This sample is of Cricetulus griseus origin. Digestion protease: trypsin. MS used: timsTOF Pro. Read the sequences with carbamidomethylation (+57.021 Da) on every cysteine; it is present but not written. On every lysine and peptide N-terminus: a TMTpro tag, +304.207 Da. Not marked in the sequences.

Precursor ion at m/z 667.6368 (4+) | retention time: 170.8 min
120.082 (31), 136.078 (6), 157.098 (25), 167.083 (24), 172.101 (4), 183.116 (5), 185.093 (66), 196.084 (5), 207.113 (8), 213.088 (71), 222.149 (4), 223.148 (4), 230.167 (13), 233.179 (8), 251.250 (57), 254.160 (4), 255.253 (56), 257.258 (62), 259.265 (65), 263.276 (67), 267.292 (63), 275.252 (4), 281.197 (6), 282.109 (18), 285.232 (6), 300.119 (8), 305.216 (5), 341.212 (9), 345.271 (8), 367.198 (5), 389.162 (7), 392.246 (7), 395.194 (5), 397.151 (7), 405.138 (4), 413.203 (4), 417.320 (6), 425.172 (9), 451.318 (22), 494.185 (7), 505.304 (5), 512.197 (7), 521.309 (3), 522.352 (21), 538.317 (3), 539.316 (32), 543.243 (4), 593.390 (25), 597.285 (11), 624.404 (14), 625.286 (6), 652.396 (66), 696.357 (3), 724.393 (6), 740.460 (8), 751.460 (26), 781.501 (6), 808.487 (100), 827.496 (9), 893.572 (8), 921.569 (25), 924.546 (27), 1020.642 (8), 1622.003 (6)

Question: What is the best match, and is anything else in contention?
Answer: SFLVGIVVPDPDSLPSFAAK - 99%

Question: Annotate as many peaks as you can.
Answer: 120.082 -> imm(F), 282.109 -> internal PDS-H2O, 300.119 -> internal PDS, 305.216 -> tag ion, 392.246 -> b1, 413.203 -> internal PDSL, 451.318 -> y1, 512.197 -> internal PDPDS, 521.309 -> b2-H2O, 522.352 -> y2, 539.316 -> b2, 593.390 -> y3, 597.285 -> internal PDSLPS, 624.404 -> a3, 652.396 -> b3, 740.460 -> y4, 751.460 -> b4, 808.487 -> b5, 827.496 -> y5, 893.572 -> a6, 921.569 -> b6, 924.546 -> y6, 1020.642 -> b7

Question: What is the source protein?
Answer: Long-chain-fatty-acid--CoA ligase (Acsl5, A0A8C2MK35), residues 580 to 599.

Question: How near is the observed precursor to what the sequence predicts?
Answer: The calculated value is m/z 667.6368, and the resulting error is 0.0 ppm.

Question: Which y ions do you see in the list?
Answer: y1, y2, y3, y4, y5 and y6.

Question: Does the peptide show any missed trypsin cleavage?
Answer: Zero.